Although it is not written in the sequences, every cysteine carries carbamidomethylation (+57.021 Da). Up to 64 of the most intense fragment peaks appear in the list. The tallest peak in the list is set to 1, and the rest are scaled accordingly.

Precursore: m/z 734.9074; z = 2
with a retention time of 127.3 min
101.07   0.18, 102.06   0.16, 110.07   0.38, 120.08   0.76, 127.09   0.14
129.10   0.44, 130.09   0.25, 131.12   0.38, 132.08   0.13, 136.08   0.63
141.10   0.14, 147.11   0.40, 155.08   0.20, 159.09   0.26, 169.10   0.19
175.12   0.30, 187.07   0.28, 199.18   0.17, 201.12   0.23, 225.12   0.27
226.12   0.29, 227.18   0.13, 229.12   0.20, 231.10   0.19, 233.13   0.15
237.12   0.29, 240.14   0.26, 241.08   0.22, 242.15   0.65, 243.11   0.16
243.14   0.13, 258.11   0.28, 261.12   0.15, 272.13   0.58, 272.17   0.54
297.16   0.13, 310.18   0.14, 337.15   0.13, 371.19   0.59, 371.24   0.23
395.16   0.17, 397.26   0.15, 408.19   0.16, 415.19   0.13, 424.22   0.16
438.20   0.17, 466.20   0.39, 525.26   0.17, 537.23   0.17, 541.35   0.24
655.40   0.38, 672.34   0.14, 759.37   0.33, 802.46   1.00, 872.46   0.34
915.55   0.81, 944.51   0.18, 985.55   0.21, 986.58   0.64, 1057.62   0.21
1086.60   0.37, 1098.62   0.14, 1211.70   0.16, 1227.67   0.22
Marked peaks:
120.08: Imm-F
242.15: b2
136.08: Imm-Y
371.19: b3
129.10: y1-H2O
147.11: y1
872.46: y7
759.37: y6
225.12: b2-NH3
130.09: y1-NH3
1227.67: y10
985.55: y8
101.07: Imm-Q
525.26: y4
102.06: Imm-E
424.22: y3
672.34: y5
310.18: y2
1098.62: y9
Top candidate: IQELLLSFTNYK
Confidence: very strong
PTMs: none
Calculated mass: 1467.7973 Da
Precursor mass error: +2.0 ppm
Intensity explained: 34%
Bond coverage: 10 of 11
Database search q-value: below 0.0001
Source protein: Uncharacterized protein (CAALFM_C205220CA, A0A1D8PHC5)
Protein positions: 745-756
Observed mass: 1467.800 Da
Probable second peptide in the scan: EEGPAALFNGIVPR (2+, m/z 735.39): y1 175.12, y2 272.17, y3 371.24, y5 541.35, y6 655.40, y7 802.46, y8 915.55, y9 986.58, y10 1057.62, y12 1211.70

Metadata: Sample: Candida albicans. Sample conditions: material: isolated mitochondria; extract: FASP trypsin digest. Digestion enzyme: trypsin. Tandem mass spectra were obtained on LTQ Orbitrap Elite by means of HCD fragmentation.